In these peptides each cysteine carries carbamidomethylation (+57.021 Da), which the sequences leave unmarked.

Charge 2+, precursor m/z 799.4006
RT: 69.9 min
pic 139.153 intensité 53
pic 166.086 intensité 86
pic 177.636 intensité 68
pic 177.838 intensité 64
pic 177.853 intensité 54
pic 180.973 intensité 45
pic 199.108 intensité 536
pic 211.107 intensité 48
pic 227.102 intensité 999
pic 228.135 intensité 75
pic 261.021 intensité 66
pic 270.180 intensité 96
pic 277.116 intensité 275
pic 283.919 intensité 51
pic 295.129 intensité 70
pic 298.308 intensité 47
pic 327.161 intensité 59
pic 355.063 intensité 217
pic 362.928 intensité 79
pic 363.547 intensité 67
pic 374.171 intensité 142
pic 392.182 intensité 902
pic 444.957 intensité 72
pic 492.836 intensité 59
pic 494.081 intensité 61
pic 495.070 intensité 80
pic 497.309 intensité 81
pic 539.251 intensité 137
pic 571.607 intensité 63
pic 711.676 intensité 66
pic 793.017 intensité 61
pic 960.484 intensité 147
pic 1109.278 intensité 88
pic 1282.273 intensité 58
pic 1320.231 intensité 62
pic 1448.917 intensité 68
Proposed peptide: IGVVQFSNDVFPEF - 99%
Modified residues: none
Matched intensity: 37%
Cleavages seen: 7 of 13
Protein match: Collagen alpha-3(VI) chain (Col6a3, E9PWQ3)
Organism: Mus musculus
Measured neutral mass: 1596.787 Da
Stretches of unproven order: I1-V3, V4-Q5, F6-D9
Explained peaks:
166.086 → y1
270.180 → b3
277.116 → y2-H2O
295.129 → y2
374.171 → y3-H2O
392.182 → y3
497.309 → b5
539.251 → y4
960.484 → b9

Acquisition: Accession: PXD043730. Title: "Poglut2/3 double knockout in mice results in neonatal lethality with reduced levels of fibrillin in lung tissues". The origin of the sample is Mus musculus. The peptides result from digestion with trypsin. Peptides were fragmented with HCD and the spectra were recorded on Q Exactive.